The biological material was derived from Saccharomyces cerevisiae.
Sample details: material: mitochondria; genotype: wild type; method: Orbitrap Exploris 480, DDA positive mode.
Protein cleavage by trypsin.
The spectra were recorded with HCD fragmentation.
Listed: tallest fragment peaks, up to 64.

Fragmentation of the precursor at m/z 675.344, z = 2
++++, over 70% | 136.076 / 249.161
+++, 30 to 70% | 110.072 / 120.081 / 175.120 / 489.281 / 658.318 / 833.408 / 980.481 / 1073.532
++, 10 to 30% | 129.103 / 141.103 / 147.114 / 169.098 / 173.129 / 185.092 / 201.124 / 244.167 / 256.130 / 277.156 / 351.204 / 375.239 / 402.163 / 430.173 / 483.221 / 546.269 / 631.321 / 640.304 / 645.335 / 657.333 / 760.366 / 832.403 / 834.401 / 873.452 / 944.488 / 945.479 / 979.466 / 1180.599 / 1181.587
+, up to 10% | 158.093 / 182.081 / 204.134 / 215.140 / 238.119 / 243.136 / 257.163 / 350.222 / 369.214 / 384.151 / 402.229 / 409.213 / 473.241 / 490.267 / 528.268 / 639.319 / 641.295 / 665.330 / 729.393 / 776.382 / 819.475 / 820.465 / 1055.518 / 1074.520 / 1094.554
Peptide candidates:
* YLEAIDVHFDK | 0.99
Calculated mass: 1348.6663 Da; Bond coverage: 8 of 10; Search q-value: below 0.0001; Protein: ATPase expression protein 1, mitochondrial (AEP1, P32493); Protein positions: 324-334; Protein's organism: Saccharomyces cerevisiae
Ion assignments:
H immonium: 110.072
F immonium: 120.081
y1-H2O: 129.103
Y immonium: 136.076
y1: 147.114
a2: 249.161
b2: 277.156
y3: 409.213
y9-H2O²⁺: 528.268
y4: 546.269
y5: 645.335
y6: 760.366
y7: 873.452
y8: 944.488
y9-H2O: 1055.518
y9: 1073.532